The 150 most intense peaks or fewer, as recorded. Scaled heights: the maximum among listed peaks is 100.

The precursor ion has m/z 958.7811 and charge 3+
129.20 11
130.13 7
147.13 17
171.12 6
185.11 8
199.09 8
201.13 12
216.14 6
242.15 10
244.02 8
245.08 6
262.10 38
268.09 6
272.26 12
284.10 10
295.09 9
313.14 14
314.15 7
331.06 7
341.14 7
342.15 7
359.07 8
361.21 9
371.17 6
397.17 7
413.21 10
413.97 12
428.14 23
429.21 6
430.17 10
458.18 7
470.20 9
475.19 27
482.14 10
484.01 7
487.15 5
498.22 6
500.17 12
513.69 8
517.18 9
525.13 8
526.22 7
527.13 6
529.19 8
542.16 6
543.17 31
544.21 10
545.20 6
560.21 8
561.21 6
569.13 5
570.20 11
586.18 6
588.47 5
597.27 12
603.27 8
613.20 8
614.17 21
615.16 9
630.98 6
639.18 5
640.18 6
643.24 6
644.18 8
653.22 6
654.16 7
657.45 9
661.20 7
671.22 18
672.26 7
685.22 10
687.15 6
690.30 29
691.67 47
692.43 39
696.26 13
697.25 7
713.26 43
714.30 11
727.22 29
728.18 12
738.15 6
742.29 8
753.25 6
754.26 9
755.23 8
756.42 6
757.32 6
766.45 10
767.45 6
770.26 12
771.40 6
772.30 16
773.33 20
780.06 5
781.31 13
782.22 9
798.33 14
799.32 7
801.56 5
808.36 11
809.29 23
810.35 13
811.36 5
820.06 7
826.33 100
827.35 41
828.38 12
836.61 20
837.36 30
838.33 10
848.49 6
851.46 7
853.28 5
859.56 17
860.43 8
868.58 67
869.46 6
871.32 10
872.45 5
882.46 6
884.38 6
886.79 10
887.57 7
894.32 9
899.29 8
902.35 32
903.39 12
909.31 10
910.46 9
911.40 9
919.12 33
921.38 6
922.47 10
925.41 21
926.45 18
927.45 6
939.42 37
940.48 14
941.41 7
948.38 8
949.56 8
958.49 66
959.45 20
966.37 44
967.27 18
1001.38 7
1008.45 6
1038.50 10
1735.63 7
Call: LPADSENVLVTPSQDDQVEM[Oxidation]SQNVDK - very high, 99%
Precursor error: -0.8 ppm
Bond coverage: 16 of 25
Ion assignments: 147.13 y1, 262.10 y2, 361.21 y3, 397.17 b4, 458.18 y4-NH3, 475.19 y4, 597.27 y10++, 603.27 y5, 613.20 b6, 690.30 y6, 727.22 b7, 728.18 b7 13C, 798.33 a8, 808.36 b8-H2O, 809.29 b8-NH3, 810.35 b8-NH3 13C, 826.33 b8, 827.35 b8 13C, 837.36 y7, 838.33 y7 13C, 868.58 y15++, 911.40 a9, 919.12 y16++, 921.38 b9-H2O, 922.47 b9-NH3, 939.42 b9, 940.48 b9 13C, 948.38 y8-H2O, 966.37 y8, 967.27 y8 13C, 1038.50 b10, 1735.63 y15

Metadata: Organism(s): Mus musculus. Conditions of this sample: material: foetal testis; time: embryonic day 16.5; genotype: Spocd1 HA-tagged (Spocd1HA/+); treatment: benzonase; extract: anti-HA immunoprecipitation. The protease used was trypsin. Instrument and fragmentation method: Orbitrap Fusion Lumos, HCD. Low-resolution MS/MS; allow 0.5 m/z on fragment masses.